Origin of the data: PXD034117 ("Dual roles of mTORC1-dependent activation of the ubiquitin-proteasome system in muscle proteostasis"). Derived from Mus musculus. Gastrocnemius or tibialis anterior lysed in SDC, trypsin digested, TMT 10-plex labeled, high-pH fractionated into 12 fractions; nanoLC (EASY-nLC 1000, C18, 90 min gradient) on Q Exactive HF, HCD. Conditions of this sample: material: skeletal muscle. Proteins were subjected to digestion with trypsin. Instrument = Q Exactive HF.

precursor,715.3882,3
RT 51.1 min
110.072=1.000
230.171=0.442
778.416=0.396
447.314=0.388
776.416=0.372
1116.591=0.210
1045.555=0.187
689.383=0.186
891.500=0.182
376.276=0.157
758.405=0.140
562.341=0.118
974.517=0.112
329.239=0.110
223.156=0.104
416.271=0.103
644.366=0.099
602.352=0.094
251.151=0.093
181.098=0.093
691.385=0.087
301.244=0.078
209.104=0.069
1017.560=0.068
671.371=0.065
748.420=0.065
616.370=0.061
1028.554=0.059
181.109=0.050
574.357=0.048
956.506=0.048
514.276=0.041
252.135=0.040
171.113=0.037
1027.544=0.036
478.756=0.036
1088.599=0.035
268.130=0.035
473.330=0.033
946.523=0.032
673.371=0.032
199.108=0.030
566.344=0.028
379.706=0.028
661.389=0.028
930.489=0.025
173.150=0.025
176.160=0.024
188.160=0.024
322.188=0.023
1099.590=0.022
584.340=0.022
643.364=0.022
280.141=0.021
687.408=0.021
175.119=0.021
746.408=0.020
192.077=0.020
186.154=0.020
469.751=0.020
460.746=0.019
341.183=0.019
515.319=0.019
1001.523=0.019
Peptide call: [+229.1629]-VSWSSPTAAHLSEDAK[+229.1629]
Chance of being right: 99%
Modifications: a TMT 6/10/11-plex tag on the N-terminus and a TMT 6/10/11-plex tag on K16
Molecular formula: C89[13C]8H152N22[15N]2O30
Share of listed intensity explained: 89%
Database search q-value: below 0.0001
Protein: Obscurin (Obscn, A2AAJ9)
Protein's organism: Mus musculus
Order not fixed by the main ion series: P6-T7
Fragment assignments:
  110.072 H immonium
  171.113 int. PT-CO
  181.098 int. PT-H2O
  181.109 int. AH-CO
  199.108 int. PT
  209.104 int. AH
  223.156 int. HL-CO
  230.171 tag ion
  251.151 int. HL
  280.141 int. AAH
  301.244 a1
  322.188 int. AHL
  329.239 b1
  341.183 int. PTAA
  376.276 y1
  416.271 b2
  447.314 y2
  562.341 y3
  574.357 a3
  584.340 b3-H2O
  602.352 b3
  661.389 a4
  671.371 b4-H2O
  673.371 y4-H2O
  689.383 b4
  691.385 y4
  748.420 a5
  758.405 b5-H2O
  776.416 b5
  778.416 y5
  891.500 y6
  946.523 a7
  956.506 b7-H2O
  974.517 b7
  1017.560 a8
  1027.544 b8-H2O
  1028.554 y7
  1045.555 b8
  1088.599 a9
  1099.590 y8
  1116.591 b9